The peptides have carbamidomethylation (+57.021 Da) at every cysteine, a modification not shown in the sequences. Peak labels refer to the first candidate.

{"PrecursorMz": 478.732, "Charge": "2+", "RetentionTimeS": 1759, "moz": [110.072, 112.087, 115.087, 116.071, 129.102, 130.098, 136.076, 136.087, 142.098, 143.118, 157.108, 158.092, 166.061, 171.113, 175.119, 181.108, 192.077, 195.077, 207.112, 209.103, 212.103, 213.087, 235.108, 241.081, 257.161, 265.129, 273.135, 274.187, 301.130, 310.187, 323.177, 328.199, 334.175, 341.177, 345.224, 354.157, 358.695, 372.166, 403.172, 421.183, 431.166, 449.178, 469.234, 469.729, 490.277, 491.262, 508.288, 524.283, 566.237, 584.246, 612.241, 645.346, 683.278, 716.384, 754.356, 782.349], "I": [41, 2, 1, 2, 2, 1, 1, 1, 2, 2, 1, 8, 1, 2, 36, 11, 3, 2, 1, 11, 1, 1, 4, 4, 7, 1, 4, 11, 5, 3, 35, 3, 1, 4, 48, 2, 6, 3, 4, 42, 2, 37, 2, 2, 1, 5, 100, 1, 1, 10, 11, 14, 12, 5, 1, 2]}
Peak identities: imm H 110.072 | imm R-NH3 112.087 | imm Y 136.076 | AV-CO internal 143.118 | y1-H2O 157.108 | y1-NH3 158.092 | AV internal 171.113 | y1 175.119 | AH-CO internal 181.108 | YA-CO internal 207.112 | AH internal 209.103 | a2 213.087 | YA internal 235.108 | b2 241.081 | y2-NH3 257.161 | HY-CO internal 273.135 | y2 274.187 | HY internal 301.130 | y5^2 323.177 | y3-NH3 328.199 | YAV internal 334.175 | y3 345.224 | y6^2 358.695 | AHY internal 372.166 | a4 421.183 | b4-H2O 431.166 | b4 449.178 | precursor-H2O^2 469.729 | y4-H2O 490.277 | y4-NH3 491.262 | y4 508.288 | a5 584.246 | b5 612.241 | y5 645.346 | b6 683.278 | y6 716.384 | a7 754.356 | b7 782.349
Candidates, best first:
1. (-17.03)-QEAHYAVR (confidence 99%)
Modifications: cyclisation to pyroglutamate on the N-terminus
Chemical formula: C42H61N13O13
Calculated mass: 955.4512 Da
Bonds covered: 6 of 7
Protein: GTPase IMAP family member 4 (GIMAP4, Q9NUV9)
Residues: 286-293
Order not fixed by the main ion series: Q1-E2

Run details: The specimen is from Homo sapiens. Fragmentation technique: HCD.